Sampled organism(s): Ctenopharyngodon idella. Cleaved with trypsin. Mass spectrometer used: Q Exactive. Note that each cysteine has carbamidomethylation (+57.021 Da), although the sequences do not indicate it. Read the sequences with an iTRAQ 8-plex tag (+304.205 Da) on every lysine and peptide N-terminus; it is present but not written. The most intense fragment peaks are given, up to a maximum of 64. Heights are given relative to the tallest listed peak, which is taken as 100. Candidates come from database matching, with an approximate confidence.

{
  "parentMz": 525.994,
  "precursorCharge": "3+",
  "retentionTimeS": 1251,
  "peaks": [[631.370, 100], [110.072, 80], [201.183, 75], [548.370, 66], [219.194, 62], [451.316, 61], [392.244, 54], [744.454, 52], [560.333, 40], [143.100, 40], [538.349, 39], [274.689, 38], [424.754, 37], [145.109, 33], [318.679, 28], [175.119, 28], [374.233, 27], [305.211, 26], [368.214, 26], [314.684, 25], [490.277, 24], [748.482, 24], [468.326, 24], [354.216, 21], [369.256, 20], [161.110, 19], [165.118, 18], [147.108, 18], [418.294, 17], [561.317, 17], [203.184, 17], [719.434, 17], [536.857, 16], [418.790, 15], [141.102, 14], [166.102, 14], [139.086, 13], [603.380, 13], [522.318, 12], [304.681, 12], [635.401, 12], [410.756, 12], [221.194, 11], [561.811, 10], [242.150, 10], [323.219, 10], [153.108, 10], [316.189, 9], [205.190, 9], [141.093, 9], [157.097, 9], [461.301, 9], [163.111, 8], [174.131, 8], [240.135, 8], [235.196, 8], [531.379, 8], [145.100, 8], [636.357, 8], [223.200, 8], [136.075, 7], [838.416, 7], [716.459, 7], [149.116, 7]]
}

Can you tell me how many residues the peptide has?
10 residues.

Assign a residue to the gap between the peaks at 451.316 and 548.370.
A gap of 97.054 fits proline (P), residue mass 97.053.

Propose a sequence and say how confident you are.
SPAAIIGNPK, probability 99%

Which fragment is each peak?
int(PAA) = 240.135, y2++ = 274.689, whole tag = 305.211, b1 = 392.244, y1 = 451.316, a2 = 461.301, y2 = 548.370, b3 = 560.333, a4 = 603.380, b4 = 631.370, a5 = 716.459, y4 = 719.434, b5 = 744.454